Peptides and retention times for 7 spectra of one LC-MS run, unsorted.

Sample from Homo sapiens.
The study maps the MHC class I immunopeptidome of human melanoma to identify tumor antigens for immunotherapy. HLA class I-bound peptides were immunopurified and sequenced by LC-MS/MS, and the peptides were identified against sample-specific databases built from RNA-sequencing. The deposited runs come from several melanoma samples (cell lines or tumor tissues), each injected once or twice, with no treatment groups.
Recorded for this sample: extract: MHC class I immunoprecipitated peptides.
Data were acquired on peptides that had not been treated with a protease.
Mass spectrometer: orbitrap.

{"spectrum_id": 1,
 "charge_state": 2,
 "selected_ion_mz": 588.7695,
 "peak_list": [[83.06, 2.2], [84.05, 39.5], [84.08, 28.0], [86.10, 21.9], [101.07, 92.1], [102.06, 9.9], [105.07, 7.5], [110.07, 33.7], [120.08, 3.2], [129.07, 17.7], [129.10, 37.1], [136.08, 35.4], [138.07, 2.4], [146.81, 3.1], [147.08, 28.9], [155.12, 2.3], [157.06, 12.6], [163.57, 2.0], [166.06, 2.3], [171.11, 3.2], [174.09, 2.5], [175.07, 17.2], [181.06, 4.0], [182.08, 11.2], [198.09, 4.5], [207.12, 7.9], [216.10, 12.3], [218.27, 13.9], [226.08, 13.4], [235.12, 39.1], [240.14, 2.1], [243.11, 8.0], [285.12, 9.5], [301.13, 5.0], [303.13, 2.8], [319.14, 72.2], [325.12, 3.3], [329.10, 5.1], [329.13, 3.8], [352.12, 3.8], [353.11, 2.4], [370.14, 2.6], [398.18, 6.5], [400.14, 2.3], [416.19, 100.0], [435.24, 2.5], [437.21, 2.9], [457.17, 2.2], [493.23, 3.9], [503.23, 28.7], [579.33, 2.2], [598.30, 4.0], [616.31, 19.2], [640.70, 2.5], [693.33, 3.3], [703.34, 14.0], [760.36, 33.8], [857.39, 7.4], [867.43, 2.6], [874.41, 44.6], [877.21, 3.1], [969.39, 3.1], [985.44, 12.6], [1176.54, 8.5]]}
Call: SSQNGSLSPHY (confidence 99%)
Matched peaks: 84.05 [imm(Q-NH3)], 86.10 [imm(L/I)], 101.07 [imm(Q)], 110.07 [imm(H)], 136.08 [imm(Y)], 147.08 [a2], 157.06 [b2-H2O], 175.07 [b2], 182.08 [y1], 198.09 [SQ-H2O internal], 207.12 [PH-CO internal], 216.10 [SQ internal], 235.12 [PH internal], 243.11 [QN internal], 285.12 [b3-H2O], 301.13 [y2-H2O], 303.13 [b3], 319.14 [y2], 398.18 [y3-H2O], 400.14 [b4-NH3], 416.19 [y3], 435.24 [LSPH internal], 457.17 [b5-NH3], 503.23 [y4], 598.30 [y5-H2O], 616.31 [y5], 703.34 [y6], 760.36 [y7], 857.39 [y8-NH3], 874.41 [y8], 985.44 [y9-NH3]
Elution time: 40.1 minutes

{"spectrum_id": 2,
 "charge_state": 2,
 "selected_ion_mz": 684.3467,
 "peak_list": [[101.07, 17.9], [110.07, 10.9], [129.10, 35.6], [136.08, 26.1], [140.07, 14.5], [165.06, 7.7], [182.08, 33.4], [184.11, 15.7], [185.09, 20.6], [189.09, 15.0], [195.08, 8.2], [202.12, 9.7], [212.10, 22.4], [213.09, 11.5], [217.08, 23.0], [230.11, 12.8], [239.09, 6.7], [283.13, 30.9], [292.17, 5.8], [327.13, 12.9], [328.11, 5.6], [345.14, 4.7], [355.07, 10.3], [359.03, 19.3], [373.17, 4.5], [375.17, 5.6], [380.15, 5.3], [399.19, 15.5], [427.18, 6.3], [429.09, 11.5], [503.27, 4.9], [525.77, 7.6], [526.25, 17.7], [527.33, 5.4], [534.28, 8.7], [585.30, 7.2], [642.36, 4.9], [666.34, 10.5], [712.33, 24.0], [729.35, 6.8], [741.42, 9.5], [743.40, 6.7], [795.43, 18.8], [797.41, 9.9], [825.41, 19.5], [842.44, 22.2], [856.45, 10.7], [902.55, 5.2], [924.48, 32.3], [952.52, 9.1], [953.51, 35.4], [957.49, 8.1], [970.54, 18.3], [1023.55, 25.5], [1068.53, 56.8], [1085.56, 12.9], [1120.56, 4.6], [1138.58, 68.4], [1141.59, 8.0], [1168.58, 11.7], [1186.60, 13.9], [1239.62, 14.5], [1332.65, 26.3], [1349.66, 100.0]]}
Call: QTDVERIKDTY (confidence 99%)
Matched peaks: 101.07 [a1], 136.08 [imm(Y)], 182.08 [y1], 189.09 [TD-CO internal], 202.12 [a2], 212.10 [b2-H2O], 213.09 [b2-NH3], 217.08 [TD internal], 230.11 [b2], 283.13 [y2], 327.13 [b3-H2O], 328.11 [b3-NH3], 345.14 [b3], 380.15 [y3-H2O], 427.18 [b4-NH3], 503.27 [y8-H2O++], 526.25 [y4], 527.33 [ERIK internal], 534.28 [b9-H2O++], 585.30 [b10-NH3++], 712.33 [b6-NH3], 729.35 [b6], 795.43 [y6], 825.41 [b7-NH3], 842.44 [b7], 924.48 [y7], 952.52 [b8-H2O], 953.51 [b8-NH3], 970.54 [b8], 1023.55 [y8], 1068.53 [b9-NH3], 1085.56 [b9], 1120.56 [y9-H2O], 1138.58 [y9], 1168.58 [b10-H2O], 1186.60 [b10], 1239.62 [y10]
Elution time: 45.1 minutes

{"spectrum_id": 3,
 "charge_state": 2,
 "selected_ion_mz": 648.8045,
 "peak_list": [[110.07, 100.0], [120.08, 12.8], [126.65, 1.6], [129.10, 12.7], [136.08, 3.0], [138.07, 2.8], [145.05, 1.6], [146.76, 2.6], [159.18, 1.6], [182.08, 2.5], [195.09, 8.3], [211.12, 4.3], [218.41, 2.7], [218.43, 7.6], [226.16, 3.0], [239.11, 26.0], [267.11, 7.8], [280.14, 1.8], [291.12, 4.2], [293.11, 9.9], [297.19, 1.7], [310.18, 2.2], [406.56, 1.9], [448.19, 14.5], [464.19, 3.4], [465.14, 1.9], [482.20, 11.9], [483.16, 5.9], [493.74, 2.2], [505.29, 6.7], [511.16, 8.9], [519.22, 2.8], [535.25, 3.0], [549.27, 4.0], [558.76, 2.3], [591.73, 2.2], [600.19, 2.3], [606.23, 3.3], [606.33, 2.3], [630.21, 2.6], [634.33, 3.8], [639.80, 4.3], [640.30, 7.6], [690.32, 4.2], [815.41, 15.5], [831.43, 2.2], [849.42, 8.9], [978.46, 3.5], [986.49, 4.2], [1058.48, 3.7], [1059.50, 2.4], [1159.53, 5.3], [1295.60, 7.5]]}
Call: HTNEPKAAHEY (confidence 99%)
Matched peaks: 110.07 [imm(H)], 136.08 [imm(Y)], 182.08 [y1], 211.12 [a2], 226.16 [PK internal], 239.11 [b2], 267.11 [HE internal], 280.14 [AAH internal], 293.11 [y2-H2O], 297.19 [PKA internal], 448.19 [y3], 464.19 [b4-H2O], 482.20 [b4], 493.74 [b9++], 505.29 [PKAAH internal], 519.22 [y4], 549.27 [b10-H2O++], 634.33 [PKAAHE internal], 639.80 [precursor-H2O++], 640.30 [precursor-NH3++], 690.32 [b6-NH3], 815.41 [y7], 849.42 [b8], 986.49 [b9], 1058.48 [y9], 1159.53 [y10]
Elution time: 18.6 minutes

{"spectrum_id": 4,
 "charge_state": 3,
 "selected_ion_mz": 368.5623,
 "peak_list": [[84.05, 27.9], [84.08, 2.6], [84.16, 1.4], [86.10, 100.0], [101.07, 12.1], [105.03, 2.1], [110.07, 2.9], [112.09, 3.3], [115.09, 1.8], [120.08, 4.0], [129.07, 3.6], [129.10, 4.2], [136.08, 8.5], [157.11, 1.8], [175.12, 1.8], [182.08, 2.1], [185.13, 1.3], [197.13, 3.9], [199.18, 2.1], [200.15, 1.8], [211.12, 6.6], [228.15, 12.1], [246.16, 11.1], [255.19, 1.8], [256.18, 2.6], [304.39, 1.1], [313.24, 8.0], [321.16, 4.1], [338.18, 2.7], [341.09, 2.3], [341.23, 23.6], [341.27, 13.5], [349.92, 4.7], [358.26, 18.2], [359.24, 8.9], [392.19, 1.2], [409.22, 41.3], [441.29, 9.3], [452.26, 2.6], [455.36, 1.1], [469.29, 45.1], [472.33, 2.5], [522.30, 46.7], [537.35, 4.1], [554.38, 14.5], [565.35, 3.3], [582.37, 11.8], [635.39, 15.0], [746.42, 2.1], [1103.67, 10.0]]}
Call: RALQIIARY (confidence 99%)
Matched peaks: 84.05 [imm(Q-NH3)], 86.10 [imm(L/I)], 101.07 [imm(Q)], 112.09 [imm(R-NH3)], 136.08 [imm(Y)], 182.08 [y1], 185.13 [AL internal], 200.15 [a2], 211.12 [b2-NH3], 228.15 [b2], 313.24 [a3], 321.16 [y2-NH3], 338.18 [y2], 341.23 [b3], 392.19 [y3-NH3], 409.22 [y3], 441.29 [a4], 452.26 [b4-NH3], 469.29 [b4], 522.30 [y4], 554.38 [a5], 565.35 [b5-NH3], 582.37 [b5], 635.39 [y5], 746.42 [y6-NH3], 1103.67 [precursor]
Elution time: 57.6 minutes

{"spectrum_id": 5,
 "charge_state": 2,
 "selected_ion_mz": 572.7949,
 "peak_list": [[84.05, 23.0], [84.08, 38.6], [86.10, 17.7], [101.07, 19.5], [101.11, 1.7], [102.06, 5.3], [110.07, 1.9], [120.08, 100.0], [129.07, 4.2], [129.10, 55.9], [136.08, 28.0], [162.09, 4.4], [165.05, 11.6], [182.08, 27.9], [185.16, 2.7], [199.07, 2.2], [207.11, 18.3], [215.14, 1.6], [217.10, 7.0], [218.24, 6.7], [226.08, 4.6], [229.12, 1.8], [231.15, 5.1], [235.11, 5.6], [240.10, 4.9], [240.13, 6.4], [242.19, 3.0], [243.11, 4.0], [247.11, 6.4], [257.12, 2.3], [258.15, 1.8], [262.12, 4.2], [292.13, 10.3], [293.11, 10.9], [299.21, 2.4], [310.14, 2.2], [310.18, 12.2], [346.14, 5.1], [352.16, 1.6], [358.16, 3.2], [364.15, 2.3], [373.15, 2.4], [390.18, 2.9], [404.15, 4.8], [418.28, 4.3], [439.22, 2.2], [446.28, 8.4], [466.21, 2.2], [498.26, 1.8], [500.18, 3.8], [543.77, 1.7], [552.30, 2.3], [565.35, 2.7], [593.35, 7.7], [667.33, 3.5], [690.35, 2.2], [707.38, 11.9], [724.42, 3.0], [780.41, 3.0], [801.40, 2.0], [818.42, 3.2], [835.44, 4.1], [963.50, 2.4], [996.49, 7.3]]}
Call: KIGFFNQQY (confidence 99%)
Matched peaks: 84.05 [imm(Q-NH3)], 84.08 [imm(K-NH3)], 86.10 [imm(L/I)], 101.07 [imm(Q)], 101.11 [a1], 120.08 [imm(F)], 136.08 [imm(Y)], 182.08 [y1], 242.19 [b2], 243.11 [NQ internal], 257.12 [QQ internal], 262.12 [FN internal], 292.13 [y2-H2O], 293.11 [y2-NH3], 299.21 [b3], 310.14 [y2], 352.16 [GFF internal], 390.18 [FNQ internal], 418.28 [a4], 446.28 [b4], 466.21 [GFFN internal], 565.35 [a5], 593.35 [b5], 690.35 [b6-NH3], 707.38 [b6], 818.42 [b7-NH3], 835.44 [b7], 963.50 [b8]
Probably co-isolated: FSEIDLEKY, 2+, precursor 572.28. Ions: 235.11 [b2], 310.18 [y2], 364.15 [b3], 439.22 [y3], 552.30 [y4], 667.33 [y5], 996.49 [y8]
Elution time: 72.7 minutes

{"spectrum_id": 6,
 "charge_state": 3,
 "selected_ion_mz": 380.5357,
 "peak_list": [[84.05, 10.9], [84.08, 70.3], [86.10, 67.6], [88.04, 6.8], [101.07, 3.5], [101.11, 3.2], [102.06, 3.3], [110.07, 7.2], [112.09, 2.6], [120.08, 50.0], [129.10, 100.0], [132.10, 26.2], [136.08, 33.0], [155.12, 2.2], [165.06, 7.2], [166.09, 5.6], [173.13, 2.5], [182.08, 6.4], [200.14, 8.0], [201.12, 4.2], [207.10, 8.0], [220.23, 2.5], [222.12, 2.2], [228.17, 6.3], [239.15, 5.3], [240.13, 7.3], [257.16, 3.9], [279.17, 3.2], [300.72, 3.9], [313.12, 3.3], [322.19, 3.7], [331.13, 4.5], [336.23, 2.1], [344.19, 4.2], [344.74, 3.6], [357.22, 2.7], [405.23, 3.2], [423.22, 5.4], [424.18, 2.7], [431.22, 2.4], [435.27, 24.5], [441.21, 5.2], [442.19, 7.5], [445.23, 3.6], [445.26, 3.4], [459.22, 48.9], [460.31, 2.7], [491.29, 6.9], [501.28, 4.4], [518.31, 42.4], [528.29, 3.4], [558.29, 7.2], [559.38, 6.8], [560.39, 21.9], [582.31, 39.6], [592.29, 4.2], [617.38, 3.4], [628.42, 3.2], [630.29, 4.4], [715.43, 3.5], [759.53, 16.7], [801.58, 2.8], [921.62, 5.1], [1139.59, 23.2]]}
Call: KQSDVM[Oxidation]RFL (confidence 99%)
Matched peaks: 84.05 [imm(Q-NH3)], 84.08 [imm(K-NH3)], 86.10 [imm(L/I)], 88.04 [imm(D)], 101.07 [imm(Q)], 101.11 [a1], 112.09 [imm(R-NH3)], 120.08 [imm(F)], 132.10 [y1], 239.15 [b2-H2O], 240.13 [b2-NH3], 257.16 [b2], 279.17 [y2], 313.12 [QSD-H2O internal], 331.13 [QSD internal], 344.19 [b3], 431.22 [b7++], 435.27 [y3], 441.21 [b4-H2O], 442.19 [b4-NH3], 459.22 [b4], 518.31 [y4-CH4SO], 558.29 [b5], 582.31 [y4], 617.38 [y5-CH4SO], 1139.59 [precursor]
Elution time: 52.0 minutes

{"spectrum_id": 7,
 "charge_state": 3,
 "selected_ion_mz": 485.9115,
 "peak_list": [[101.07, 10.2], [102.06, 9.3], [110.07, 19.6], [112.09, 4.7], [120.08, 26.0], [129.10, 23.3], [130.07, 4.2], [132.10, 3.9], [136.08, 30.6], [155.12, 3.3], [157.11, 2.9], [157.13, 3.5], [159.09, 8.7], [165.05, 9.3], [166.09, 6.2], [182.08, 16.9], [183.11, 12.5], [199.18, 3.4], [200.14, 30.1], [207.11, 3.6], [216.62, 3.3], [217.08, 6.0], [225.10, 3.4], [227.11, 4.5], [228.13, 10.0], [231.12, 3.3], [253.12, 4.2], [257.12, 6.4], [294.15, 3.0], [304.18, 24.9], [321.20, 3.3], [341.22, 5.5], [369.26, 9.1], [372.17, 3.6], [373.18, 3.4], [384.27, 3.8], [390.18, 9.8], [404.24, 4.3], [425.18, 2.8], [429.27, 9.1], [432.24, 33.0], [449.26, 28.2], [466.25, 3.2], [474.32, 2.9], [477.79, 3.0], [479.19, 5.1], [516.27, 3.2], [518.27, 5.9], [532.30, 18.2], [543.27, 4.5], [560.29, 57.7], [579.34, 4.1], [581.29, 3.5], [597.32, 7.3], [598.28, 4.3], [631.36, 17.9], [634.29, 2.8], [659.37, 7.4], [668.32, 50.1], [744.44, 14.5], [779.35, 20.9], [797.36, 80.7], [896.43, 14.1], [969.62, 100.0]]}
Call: RFQQVESRWGY (confidence 99%)
Matched peaks: 101.07 [imm(Q)], 102.06 [imm(E)], 112.09 [imm(R-NH3)], 120.08 [imm(F)], 136.08 [imm(Y)], 159.09 [imm(W)], 182.08 [y1], 200.14 [QV-CO internal], 216.62 [b3++], 217.08 [ES internal], 228.13 [QV internal], 257.12 [QQ internal], 304.18 [b2], 373.18 [ESR internal], 390.18 [y6-H2O++], 404.24 [a3], 425.18 [y3], 432.24 [b3], 516.27 [b8++], 532.30 [a4], 543.27 [b4-NH3], 560.29 [b4], 581.29 [y4], 659.37 [b5], 668.32 [y5], 779.35 [y6-H2O], 797.36 [y6], 896.43 [y7]
Elution time: 55.4 minutes